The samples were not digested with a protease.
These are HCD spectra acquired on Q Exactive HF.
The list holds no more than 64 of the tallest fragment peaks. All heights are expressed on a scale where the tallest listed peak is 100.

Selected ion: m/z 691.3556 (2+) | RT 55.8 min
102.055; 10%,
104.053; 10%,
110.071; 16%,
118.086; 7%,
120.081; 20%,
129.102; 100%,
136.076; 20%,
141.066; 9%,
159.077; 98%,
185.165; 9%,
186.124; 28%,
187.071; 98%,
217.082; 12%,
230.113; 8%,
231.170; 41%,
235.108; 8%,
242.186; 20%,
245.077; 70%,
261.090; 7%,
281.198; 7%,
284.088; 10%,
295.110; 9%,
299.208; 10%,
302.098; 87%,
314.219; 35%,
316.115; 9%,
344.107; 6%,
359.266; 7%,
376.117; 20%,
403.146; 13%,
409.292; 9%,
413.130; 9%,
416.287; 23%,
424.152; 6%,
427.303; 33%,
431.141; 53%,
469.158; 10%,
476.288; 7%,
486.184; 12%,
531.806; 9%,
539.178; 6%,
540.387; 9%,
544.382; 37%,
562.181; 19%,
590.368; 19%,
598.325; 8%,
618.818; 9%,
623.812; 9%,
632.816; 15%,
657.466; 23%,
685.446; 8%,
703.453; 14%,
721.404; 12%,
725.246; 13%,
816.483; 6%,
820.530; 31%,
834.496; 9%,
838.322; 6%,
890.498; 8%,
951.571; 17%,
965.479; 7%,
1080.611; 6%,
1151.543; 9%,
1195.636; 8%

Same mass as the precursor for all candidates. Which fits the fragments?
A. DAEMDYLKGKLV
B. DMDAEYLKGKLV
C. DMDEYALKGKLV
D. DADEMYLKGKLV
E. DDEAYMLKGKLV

DADEMYLKGKLV (D). The matched b and y ions number 16 for A, 12 for B, 10 for C, 20 for D and 13 for E.

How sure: confident, 99%
Peak identities: 118.086 (y1); 231.170 (y2); 359.266 (y3); 416.287 (y4); 544.382 (y5); 657.466 (y6); 820.530 (y7); 951.571 (y8); 476.288 (y8^2); 1080.611 (y9); 1195.636 (y10); 598.325 (y10^2); 187.071 (b2); 302.098 (b3); 431.141 (b4); 562.181 (b5); 725.246 (b6); 838.322 (b7); 1151.543 (b10); 632.816 (b11^2); 531.806 (y9-H2O^2); 284.088 (b3-H2O); 413.130 (b4-H2O); 623.812 (b11-H2O^2); 159.077 (a2); 403.146 (a4); 186.124 (internal KG); 217.082 (internal DE-CO); 242.186 (internal LK); 245.077 (internal DE); 261.090 (internal EM); 295.110 (internal MY); 299.208 (internal LKG); 314.219 (internal KGK); 316.115 (internal ADE); 376.117 (internal DEM); 424.152 (internal EMY); 427.303 (internal LKGK); 539.178 (internal DEMY); 102.055 (Imm-E); 104.053 (Imm-M); 136.076 (Imm-Y)